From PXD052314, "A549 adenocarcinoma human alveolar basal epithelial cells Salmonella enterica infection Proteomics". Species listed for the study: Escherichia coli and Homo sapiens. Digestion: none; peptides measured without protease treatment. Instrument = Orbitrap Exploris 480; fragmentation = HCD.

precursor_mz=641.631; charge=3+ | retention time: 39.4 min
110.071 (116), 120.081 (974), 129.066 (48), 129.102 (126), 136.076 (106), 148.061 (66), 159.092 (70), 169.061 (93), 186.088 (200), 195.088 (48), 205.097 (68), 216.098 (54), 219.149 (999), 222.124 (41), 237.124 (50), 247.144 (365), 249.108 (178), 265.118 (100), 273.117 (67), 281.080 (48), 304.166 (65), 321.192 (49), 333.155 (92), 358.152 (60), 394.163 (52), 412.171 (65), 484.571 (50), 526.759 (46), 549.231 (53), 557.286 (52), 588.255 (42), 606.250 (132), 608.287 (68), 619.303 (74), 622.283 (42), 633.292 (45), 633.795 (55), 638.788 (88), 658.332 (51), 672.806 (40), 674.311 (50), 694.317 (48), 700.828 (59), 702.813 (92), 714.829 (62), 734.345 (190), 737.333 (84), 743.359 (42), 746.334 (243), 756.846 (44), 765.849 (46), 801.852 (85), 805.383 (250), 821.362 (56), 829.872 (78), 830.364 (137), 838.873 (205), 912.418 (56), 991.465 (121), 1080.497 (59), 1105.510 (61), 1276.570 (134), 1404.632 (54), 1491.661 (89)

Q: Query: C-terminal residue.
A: Glutamate (E).

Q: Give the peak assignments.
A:
y1: 148.061
y2: 249.108
y3: 412.171
y4: 549.231
y5: 606.250
y6: 734.345
y7: 805.383
y8: 991.465
y9: 1105.510
y11: 1276.570
y11++: 638.788
y12++: 674.311
y13: 1404.632
y13++: 702.813
y14: 1491.661
y14++: 746.334
y16++: 838.873
y17++: 912.418
b2: 247.144
b3: 304.166
y3-H2O: 394.163
y14-H2O++: 737.333
y15-NH3++: 801.852
y16-H2O++: 829.872
y16-NH3++: 830.364
a2: 219.149
int. GA: 129.066
int. GQ: 186.088
int. GH: 195.088
int. FG: 205.097
int. QS: 216.098
int. YT-CO: 237.124
int. YT: 265.118
int. GQS: 273.117
int. FGQ: 333.155
int. GHY: 358.152
immonium H: 110.071
immonium F: 120.081
immonium Y: 136.076
immonium W: 159.092

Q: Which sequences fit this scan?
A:
1. VFGQSGAGNNWAKGHYTE - 99%

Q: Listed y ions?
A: y1, y2, y3, y4, y5, y6, y7, y8, y9, y11, y12, y13, y14, y16 and y17.

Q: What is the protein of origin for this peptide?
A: Tubulin beta-4A chain (TUBB4A, P04350, Homo sapiens), residues 91 to 108; number of other genes with the same peptide: 4.

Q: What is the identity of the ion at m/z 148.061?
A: The ion y1 accounts for m/z 148.061: the last residue (E), charge 1+.

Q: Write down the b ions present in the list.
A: b2 and b3.